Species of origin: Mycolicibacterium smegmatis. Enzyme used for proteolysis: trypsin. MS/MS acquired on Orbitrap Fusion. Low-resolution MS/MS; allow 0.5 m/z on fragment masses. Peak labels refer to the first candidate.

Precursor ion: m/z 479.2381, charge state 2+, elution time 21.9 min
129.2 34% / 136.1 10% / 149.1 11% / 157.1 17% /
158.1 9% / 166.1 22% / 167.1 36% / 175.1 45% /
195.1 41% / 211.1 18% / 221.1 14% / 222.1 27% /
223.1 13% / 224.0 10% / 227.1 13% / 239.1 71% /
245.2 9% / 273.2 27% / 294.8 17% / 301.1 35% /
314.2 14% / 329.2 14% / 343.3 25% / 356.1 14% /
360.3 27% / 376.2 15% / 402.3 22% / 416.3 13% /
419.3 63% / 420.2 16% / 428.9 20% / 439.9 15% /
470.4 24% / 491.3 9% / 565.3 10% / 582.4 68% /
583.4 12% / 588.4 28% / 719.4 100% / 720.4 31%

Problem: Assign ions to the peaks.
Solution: 175.1 is y_1, 419.3 is y_3, 582.4 is y_4, 719.4 is y_5, 360.3 is y_5++, 428.9 is y_6++, 239.1 is b_2, 376.2 is b_3, 157.1 is y_1-H2O, 402.3 is y_3-NH3, 565.3 is y_4-NH3, 221.1 is b_2-H2O, 211.1 is a_2, 470.4 is prec-H2O++, 136.1 is Y immonium, 420.2 is y_3 iso1, 583.4 is y_4 iso1, 720.4 is y_5 iso1

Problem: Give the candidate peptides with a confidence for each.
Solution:
1) THHYPFR: secure